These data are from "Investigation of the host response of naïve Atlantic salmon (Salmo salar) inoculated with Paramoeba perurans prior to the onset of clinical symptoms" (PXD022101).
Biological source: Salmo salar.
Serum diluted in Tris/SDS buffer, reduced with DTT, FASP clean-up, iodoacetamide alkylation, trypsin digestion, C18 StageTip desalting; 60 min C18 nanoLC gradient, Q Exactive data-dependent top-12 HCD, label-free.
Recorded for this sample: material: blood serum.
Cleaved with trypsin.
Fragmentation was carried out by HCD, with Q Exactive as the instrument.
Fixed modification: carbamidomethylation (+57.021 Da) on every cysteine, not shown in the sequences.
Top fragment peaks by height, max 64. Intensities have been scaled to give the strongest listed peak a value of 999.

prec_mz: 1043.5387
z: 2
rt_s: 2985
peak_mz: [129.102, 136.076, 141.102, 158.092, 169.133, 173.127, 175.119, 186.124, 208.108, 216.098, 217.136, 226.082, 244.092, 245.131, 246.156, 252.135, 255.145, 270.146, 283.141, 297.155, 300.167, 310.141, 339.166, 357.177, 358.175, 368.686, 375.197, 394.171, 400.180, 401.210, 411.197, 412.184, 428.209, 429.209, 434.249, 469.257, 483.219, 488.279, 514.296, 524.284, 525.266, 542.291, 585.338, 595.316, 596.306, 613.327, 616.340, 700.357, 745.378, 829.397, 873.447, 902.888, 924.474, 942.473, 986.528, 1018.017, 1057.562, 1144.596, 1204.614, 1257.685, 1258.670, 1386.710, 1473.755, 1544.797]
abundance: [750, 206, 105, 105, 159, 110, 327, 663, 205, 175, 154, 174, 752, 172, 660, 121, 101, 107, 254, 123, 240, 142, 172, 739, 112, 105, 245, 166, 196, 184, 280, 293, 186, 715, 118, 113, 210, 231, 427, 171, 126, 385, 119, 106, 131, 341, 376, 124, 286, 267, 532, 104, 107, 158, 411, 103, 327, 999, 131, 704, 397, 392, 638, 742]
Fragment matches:
158.09  y1-NH3+
175.12  y1+
186.12  b2+
216.10  int NE-CO
226.08  int NE-H2O
244.09  int NE
246.16  y2+
283.14  b3-NH3+
300.17  b3+
339.17  int NEI-H2O
357.18  int NEI
358.18  y3-NH3+
375.20  y3+
401.21  a4+
411.20  b4-H2O+
412.18  b4-NH3+
429.21  b4+
488.28  y4+
514.30  a5+
524.28  b5-H2O+
525.27  b5-NH3+
542.29  b5+
585.34  a6+
595.32  b6-H2O+
596.31  b6-NH3+
613.33  b6+
616.34  y5+
700.36  b7+
745.38  y6+
829.40  b8+
873.45  y7+
924.47  b9-H2O+
942.47  b9+
986.53  y8+
1057.56  y9+
1144.60  y10+
1257.69  y11+
1386.71  y12+
1473.76  y13+
1544.80  y14+
Candidate: GKNEIASEISALQEQLEAR (very strong)
Modified residues: none; Molecular formula: C87H148N26O33; Calculated mass: 2085.0702 Da; Bond coverage: 17 of 18; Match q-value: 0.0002; Source protein: Leucine-rich repeat-containing protein DDB_G0290503 isoform X1 (LOC106569441, A0ABM3CUI0); Taxon: Salmo salar; Stretches of unproven order: G1-K2